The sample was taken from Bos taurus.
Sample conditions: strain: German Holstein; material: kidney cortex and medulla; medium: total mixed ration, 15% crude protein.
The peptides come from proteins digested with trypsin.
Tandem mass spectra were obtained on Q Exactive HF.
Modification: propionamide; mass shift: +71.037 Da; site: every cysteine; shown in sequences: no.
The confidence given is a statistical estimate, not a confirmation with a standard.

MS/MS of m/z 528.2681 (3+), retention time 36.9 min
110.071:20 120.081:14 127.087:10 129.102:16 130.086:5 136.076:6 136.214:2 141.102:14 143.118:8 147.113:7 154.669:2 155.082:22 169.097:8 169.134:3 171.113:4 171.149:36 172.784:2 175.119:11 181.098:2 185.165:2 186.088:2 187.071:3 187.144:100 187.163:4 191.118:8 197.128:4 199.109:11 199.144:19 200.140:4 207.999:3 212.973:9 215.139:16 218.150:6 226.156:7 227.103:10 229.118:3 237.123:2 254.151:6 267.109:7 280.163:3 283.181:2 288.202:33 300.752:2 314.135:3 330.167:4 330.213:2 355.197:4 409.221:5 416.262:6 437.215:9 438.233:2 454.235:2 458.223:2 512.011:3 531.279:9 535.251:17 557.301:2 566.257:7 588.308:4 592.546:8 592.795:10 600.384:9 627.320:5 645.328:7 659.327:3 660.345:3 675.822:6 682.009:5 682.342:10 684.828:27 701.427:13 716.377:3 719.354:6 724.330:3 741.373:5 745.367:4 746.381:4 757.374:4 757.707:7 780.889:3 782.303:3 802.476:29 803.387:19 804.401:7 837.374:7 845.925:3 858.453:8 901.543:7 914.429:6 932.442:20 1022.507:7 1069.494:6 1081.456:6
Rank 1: TLDALHEGTGGQDLR [0.90]
Mods: none; Elemental formula: C65H107N21O25; Theoretical neutral mass: 1581.7747 Da; Error: +4.9 ppm; Bond coverage: 12 of 14; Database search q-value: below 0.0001; Source protein: Epiplakin 1 (EPPK1, A0A3Q1LMV9); Location: 1868-1882; Precursor neutral mass: 1581.782 Da; Order not shown by the fragments: A4-L5, Q12-D13
Assigned peaks: a2 187.144, y2 288.202, y13(2+) 684.828, imm. H 110.071, y9 932.442, y8 803.387, y10(2+) 535.251, b2 215.139, y1 175.119, y4 531.279, DALH internal 437.215, y6 645.328, y13-H2O(2+) 675.822, y9-H2O 914.429, y10 1069.494, y14(2+) 741.373, y12(2+) 627.320, b2-H2O 197.128, y5 588.308, y7 746.381, b3 330.167
Apparently also in the isolation window: GPVTTAIIQR (2+), giving b2 155.082, b3 254.151, b4 355.197, y3 416.262, y5 600.384, y6 701.427, y7 802.476, y8 901.543